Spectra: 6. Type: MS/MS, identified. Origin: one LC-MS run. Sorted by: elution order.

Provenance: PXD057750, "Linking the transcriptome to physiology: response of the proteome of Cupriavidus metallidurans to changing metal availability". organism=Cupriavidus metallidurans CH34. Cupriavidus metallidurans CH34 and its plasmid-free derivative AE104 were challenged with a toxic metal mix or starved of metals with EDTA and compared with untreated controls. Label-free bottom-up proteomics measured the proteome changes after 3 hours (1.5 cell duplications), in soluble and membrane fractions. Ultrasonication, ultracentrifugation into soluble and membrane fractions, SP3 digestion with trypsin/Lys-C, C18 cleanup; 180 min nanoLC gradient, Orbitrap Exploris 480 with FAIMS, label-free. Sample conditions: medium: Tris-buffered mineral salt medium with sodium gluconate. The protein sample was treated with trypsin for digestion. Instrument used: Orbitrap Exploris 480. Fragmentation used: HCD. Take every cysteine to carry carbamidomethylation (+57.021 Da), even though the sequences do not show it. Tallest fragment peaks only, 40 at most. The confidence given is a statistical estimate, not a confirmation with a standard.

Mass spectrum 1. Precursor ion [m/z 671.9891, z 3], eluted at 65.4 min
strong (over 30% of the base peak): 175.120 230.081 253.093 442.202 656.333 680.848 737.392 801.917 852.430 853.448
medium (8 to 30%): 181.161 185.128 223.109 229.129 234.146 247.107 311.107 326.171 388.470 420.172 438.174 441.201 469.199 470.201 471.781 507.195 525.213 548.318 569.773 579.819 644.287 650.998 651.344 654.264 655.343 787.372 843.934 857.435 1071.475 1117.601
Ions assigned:
ion	m/z
y1	175.120
y9 2+	471.781
y11 2+	579.819
y13 2+	680.848
y14 2+	737.392
y15 2+	801.917
y16 2+	852.430
b2	311.107
y2-NH3	229.129
y16-NH3 2+	843.934
b2-CH4SO	247.107
Leading candidate: YM[Oxidation]TELSDTDRDVVAGVAR
Match confidence: highly likely
Modified residues: oxidation on M2
Stretches of unproven order: Y1-M2, S6-D7, T8-D9, R10-A17

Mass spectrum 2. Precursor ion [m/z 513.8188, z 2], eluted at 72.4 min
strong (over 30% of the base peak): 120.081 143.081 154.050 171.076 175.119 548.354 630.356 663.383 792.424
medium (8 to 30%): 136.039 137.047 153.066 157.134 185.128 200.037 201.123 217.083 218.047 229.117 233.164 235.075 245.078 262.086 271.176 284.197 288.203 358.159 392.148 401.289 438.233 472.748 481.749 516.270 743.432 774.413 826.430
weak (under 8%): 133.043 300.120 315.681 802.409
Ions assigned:
ion	m/z
y1	175.119
y2	288.203
y6	630.356
y6 2+	315.681
b2	185.128
b3	284.197
y2-NH3	271.176
a2	157.134
Leading candidate: LAVLPASSLR
Match confidence: almost certain
Modified residues: none
Stretches of unproven order: L1-A2, P5-S8
Probable co-eluting peptide: SM[Oxidation]EDFLIR (2+), giving b2 235.075, y3 401.289, y4 548.354, y5 663.383, y6 792.424

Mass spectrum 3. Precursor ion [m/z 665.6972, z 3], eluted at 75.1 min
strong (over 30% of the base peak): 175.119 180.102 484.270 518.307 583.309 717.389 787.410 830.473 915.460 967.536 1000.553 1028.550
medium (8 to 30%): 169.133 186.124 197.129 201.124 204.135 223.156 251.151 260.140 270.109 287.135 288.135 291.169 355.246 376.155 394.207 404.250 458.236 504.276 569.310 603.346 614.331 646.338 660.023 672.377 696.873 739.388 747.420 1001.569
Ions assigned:
ion	m/z
y1	175.119
y4	504.276
y5	603.346
y6	717.389
y7	830.473
y8	967.536
y8 2+	484.270
y13 2+	739.388
b3	355.246
b4	518.307
b6	672.377
b7	787.410
b7 2+	394.207
b8	915.460
b8 2+	458.236
b9	1028.550
b10 2+	583.309
b12 2+	696.873
y2-NH3	287.135
a9	1000.553
parent-NH3 3+	660.023
VT internal	201.124
LH-CO internal	223.156
LH internal	251.151
PGD internal	270.109
Leading candidate: RVVYPGDQLHLNVTVER
Match confidence: almost certain
Modified residues: none
Stretches of unproven order: R1-V3, P5-G6, T14-E16

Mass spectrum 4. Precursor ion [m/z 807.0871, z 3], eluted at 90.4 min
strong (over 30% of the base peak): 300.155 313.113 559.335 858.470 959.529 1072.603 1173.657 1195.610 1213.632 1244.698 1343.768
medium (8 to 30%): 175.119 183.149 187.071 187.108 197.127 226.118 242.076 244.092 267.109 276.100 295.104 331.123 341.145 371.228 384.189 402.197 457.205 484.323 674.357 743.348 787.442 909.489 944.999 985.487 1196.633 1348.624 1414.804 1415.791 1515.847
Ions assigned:
ion	m/z
y5	559.335
y6	674.357
y7	787.442
y8	858.470
y9	959.529
y10	1072.603
y11	1173.657
y12	1244.698
y13	1343.768
y14	1414.804
y15	1515.847
y19 2+	909.489
y20 2+	944.999
b2	187.071
b3	244.092
b4	331.123
b4-H2O	313.113
SV internal	187.108
AID internal	300.155
Leading candidate: ADGSVTASGSATAVATITAIDAANRK
Match confidence: almost certain
Modified residues: none
Stretches of unproven order: A1-D2, V5-T6, S8-A11, A22-K26

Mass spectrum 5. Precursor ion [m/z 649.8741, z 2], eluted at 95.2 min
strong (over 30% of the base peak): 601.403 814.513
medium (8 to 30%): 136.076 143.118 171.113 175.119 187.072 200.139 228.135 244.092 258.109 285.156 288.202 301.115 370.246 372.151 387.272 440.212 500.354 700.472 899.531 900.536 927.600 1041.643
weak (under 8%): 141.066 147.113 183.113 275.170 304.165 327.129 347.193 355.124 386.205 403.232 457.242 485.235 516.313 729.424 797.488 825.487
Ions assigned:
ion	m/z
y1	175.119
y2	288.202
y3	387.272
y4	500.354
y5	601.403
y6	700.472
y7	814.513
y8	927.600
y9	1041.643
b3	258.109
b4	372.151
b5	485.235
y3-NH3	370.246
y7-NH3	797.488
b4-NH3	355.124
a5	457.242
GE internal	187.072
NI-CO internal	200.139
NI internal	228.135
EN internal	244.092
GEN internal	301.115
Leading candidate: AGENINVTLVLR
Match confidence: almost certain
Modified residues: none
Stretches of unproven order: A1-E3

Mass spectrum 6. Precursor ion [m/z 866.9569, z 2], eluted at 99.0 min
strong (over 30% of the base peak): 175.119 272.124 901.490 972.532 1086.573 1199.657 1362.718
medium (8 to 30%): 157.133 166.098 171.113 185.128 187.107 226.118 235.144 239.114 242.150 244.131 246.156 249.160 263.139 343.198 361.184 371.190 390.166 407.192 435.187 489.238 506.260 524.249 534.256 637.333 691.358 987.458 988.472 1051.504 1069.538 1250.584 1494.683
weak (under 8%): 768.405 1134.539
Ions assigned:
ion	m/z
y1	175.119
y6	691.358
y8	901.490
y9	972.532
y10	1086.573
y11	1199.657
y12	1362.718
b3	272.124
b4	371.190
b5	534.256
y10-NH3	1069.538
a3	244.131
a4	343.198
a5	506.260
AL-CO internal	157.133
AL internal	185.128
VY-CO internal	235.144
VY internal	263.139
GDVY internal	435.187
Leading candidate: VGDVYINAPICTAALR
Match confidence: almost certain
Modified residues: only the fixed ones
Stretches of unproven order: V1-D3, P9-I10, C11-L15
Probable co-eluting peptide: AVAFM[Oxidation]M[Oxidation]DDALLYGER (2+), giving b2 171.113, b3 242.150, y3 361.184, y4 524.249, y5 637.333, y9 1051.504